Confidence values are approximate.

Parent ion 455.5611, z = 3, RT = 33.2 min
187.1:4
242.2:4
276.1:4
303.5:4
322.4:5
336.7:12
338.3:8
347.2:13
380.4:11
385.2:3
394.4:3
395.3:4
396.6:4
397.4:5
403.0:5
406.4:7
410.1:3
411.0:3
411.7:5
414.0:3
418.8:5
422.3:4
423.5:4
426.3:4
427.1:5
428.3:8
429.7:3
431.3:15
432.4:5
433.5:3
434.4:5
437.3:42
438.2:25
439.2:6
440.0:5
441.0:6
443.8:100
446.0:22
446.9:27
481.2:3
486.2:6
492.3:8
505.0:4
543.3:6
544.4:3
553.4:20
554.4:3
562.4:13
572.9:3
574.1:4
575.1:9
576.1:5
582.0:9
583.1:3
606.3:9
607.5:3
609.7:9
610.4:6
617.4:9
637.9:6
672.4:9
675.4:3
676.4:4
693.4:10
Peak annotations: 242.2: b2, 336.7: b6(2+), 347.2: y6(2+), 380.4: b7(2+), 411.7: y7(2+), 428.3: b8-H2O(2+), 431.3: y8-H2O(2+), 437.3: b8(2+), 492.3: y4, 543.3: b5, 553.4: y10-H2O(2+), 562.4: y10(2+), 606.3: y5, 607.5: y5 13C, 672.4: b6, 693.4: y6
Best match: KLPFGESNSEEK (99%)
Precursor mass error: -0.4 ppm
Matched intensity: 33%
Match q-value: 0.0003
Measured neutral mass: 1363.661 Da
Order not fixed by the main ion series: K1-L2, P3-G5, S9-K12

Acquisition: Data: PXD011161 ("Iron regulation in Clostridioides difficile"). Sample source (organism): Clostridioides difficile 050-P50-2011. Recorded for this sample: material: cells (cytoplasmic proteome); genotype: wild type; treatment: low iron; dose: 0.2 µM iron; time: exponential growth phase; medium: Clostridium difficile minimal medium (CDMM). The proteins underwent trypsin digestion. Instrument: LTQ Orbitrap Elite (fragmentation by CID). MS2 resolution: low (0.5 m/z tolerance).